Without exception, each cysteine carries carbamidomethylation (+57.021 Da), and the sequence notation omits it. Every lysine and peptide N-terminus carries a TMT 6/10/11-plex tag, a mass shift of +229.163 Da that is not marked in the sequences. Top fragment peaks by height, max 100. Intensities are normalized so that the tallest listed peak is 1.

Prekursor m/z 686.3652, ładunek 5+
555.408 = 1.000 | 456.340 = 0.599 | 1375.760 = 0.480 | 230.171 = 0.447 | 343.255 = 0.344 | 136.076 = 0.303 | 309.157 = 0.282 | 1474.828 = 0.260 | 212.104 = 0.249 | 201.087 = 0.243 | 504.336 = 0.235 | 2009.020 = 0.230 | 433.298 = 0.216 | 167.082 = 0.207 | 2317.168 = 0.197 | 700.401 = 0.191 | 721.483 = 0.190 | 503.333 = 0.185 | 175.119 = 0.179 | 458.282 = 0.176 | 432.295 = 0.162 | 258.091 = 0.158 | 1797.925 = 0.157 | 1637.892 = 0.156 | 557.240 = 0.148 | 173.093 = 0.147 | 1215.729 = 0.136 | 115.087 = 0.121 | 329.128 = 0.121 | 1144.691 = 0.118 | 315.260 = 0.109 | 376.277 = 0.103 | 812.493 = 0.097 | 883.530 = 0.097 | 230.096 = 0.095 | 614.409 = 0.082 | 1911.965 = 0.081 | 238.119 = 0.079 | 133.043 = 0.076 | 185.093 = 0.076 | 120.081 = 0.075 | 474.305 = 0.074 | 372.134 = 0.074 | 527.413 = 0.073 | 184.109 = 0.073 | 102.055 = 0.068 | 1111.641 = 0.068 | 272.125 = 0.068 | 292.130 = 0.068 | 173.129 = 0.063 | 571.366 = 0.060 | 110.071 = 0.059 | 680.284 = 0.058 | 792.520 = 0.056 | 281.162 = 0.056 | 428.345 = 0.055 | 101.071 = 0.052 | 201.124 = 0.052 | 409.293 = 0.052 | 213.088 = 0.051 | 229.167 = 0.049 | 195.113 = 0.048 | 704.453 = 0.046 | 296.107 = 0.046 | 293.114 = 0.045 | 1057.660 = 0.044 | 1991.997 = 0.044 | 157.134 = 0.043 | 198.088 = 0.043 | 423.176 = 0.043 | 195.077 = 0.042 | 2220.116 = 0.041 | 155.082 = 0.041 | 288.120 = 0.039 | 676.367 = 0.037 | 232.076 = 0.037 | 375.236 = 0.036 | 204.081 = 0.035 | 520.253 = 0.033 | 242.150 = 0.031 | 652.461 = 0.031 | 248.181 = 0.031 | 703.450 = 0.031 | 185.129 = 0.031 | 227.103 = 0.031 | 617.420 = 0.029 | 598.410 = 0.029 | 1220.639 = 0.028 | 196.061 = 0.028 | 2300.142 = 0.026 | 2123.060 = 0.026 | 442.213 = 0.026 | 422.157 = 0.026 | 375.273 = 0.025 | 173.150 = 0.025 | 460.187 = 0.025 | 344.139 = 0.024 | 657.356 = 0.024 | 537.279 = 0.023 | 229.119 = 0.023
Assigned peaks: 175.119 -> y(1)+, 375.236 -> y(3)+, 474.305 -> y(4)+, 700.401 -> y(6)+, 1057.660 -> y(7)+, 1144.691 -> y(8)+, 1215.729 -> y(9)+, 1375.760 -> y(10)+, 1474.828 -> y(11)+, 1637.892 -> y(12)+, 1797.925 -> y(13)+, 1911.965 -> y(14)+, 2009.020 -> y(15)+, 2123.060 -> y(16)+, 2220.116 -> y(17)+, 2317.168 -> y(18)+, 343.255 -> b(1)+, 456.340 -> b(2)+, 555.408 -> b(3)+, 652.461 -> b(4)+, 812.493 -> b(5)+, 883.530 -> b(6)+, 1111.641 -> b(8)+, 1991.997 -> y(15)-NH3+, 2300.142 -> y(18)-NH3+, 315.260 -> a(1)+, 428.345 -> a(2)+, 527.413 -> a(3)+, 157.134 -> internal AL-CO, 173.129 -> internal VT-CO, 184.109 -> internal PN-CO, 185.093 -> internal DP-CO, 185.129 -> internal AL, 195.113 -> internal PP, 201.124 -> internal VT, 204.081 -> internal CA-CO, 212.104 -> internal PN, 213.088 -> internal DP, 227.103 -> internal PE, 229.119 -> internal LD, 230.096 -> internal PC-CO, 232.076 -> internal CA, 258.091 -> internal PC, 309.157 -> internal PPN, 329.128 -> internal PCA, 372.134 -> internal PNC, 442.213 -> internal PCAL, 460.187 -> internal CALD, 520.253 -> internal PPNPN, 557.240 -> internal PCALD, 676.367 -> internal CASK, 680.284 -> internal PPNPNC, 102.055 -> imm E, 133.043 -> imm C(cam), 136.076 -> imm Y, 230.171 -> whole tag
Peptide matches:
1) LLVPCALDPPNPNCYVCASKPEVTVR, probability 0.99
PTMs: only the fixed ones
Chemical formula: C145[13C]8H249N37[15N]2O43S3
Bond coverage: 22 of 25
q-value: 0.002
Protein's organism: Homo sapiens
Neutral mass: 3426.790 Da
Order taken from the database: L7-D8, P21-E22, T24-V25

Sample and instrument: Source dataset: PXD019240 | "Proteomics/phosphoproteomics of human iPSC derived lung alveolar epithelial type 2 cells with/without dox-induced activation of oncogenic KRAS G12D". This sample is of Homo sapiens origin. Sample details: strain: iPSC line with NKX2-1 GFP and SFTPC tdTomato reporters; material: iPSC-derived alveolar epithelial type 2 cells; genotype: doxycycline-inducible KRAS G12D in AAVS1; extract: whole proteome; tmt mix: doxycycline vs vehicle. For digestion, trypsin was used. Mass spectrometer: Q Exactive HF-X. These are deconvoluted peaks, so an ion of higher charge, the precursor included, can appear at its 1+ m/z.